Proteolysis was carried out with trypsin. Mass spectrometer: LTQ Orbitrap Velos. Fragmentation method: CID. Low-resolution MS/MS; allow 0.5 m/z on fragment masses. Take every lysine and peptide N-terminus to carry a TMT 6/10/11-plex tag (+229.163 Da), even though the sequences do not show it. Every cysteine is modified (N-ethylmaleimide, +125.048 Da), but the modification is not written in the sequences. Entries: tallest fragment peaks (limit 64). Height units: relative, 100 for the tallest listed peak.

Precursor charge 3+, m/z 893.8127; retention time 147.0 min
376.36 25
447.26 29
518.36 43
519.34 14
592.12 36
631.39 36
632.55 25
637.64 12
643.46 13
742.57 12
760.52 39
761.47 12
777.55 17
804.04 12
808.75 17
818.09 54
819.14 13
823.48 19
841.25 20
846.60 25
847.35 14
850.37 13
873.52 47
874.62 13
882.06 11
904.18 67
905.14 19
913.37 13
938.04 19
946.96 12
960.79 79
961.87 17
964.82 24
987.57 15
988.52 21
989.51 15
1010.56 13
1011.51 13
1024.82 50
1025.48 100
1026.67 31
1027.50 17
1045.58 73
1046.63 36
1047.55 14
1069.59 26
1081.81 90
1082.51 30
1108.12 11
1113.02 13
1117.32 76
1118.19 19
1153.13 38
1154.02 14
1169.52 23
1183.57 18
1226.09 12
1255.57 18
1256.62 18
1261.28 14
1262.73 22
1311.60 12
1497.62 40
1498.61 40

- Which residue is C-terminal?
  K, that is, lysine.

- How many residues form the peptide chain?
  Number of residues: 19.

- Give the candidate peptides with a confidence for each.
  LLSYASYCIEHGDLELAAK (0.99)

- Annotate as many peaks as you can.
  1025.48: b15^2
1081.81: b16^2
960.79: b14^2
1117.32: b17^2
1045.58: y8
904.18: b13^2
818.09: b11^2
873.52: y6
518.36: y3
1498.61: b10+i
1497.62: b10
760.52: y5
631.39: y4
1046.63: y8+i
592.12: y9^2
447.26: y2
846.60: b12^2
376.36: y1
1169.52: y18^2
988.52: y7
1255.57: b8
777.55: b5
989.51: y7+i
987.57: y15^2
519.34: y3+i
1113.02: y17^2
874.62: y6+i
761.47: y5+i
1311.60: y10
1108.12: b17-H2O^2

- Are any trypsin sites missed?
  None were missed.

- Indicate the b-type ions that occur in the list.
  b5, b8, b10, b11, b12, b13, b14, b15, b16 and b17.

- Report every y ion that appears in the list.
  y1, y2, y3, y4, y5, y6, y7, y8, y9, y10, y15, y17 and y18.

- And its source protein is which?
  MICOS complex subunit Mic60 (Immt, Q8CAQ8), residues 689 to 707.